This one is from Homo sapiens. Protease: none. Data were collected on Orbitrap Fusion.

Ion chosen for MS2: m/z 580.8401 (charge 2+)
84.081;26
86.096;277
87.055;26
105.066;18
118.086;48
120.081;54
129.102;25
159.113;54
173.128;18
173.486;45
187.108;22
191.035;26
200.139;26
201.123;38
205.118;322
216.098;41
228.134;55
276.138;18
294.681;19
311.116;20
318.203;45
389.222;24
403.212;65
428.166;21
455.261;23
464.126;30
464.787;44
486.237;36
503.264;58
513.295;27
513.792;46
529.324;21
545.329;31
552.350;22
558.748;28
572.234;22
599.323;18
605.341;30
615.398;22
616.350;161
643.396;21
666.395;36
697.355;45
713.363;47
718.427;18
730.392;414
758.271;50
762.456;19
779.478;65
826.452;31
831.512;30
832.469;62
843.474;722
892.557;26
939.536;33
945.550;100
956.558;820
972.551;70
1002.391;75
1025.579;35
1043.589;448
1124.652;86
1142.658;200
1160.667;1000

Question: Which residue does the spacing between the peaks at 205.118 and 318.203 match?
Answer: The gap equals 113.085 and corresponds to leucine or isoleucine (L/I), which has a residue mass of 113.084.

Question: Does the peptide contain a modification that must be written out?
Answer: Yep: oxidation on M2.

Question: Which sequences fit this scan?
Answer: KM[+15.9949]ININILSV (firm)

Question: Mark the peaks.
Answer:
1160.667 → precursor
956.558 → b8
843.474 → b7
1043.589 → b9
730.392 → b6
205.118 → y2
86.096 → L/I immonium
616.350 → b5
779.478 → b7-CH4SO
503.264 → b4
228.134 → internal IN
118.086 → y1
713.363 → b6-NH3
318.203 → y3
201.123 → internal LS
666.395 → b6-CH4SO
486.237 → b4-NH3
1025.579 → b9-H2O
939.536 → b8-NH3
826.452 → b7-NH3
545.329 → y5
513.295 → b9-H2O^2+
892.557 → b8-CH4SO
84.081 → K-NH3 immonium
200.139 → internal IN-CO
87.055 → N immonium
389.222 → b3
455.261 → internal ININ
552.350 → b5-CH4SO
187.108 → y2-H2O
173.128 → internal LS-CO
599.323 → b5-NH3
276.138 → b2

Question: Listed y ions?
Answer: y1, y2, y3 and y5.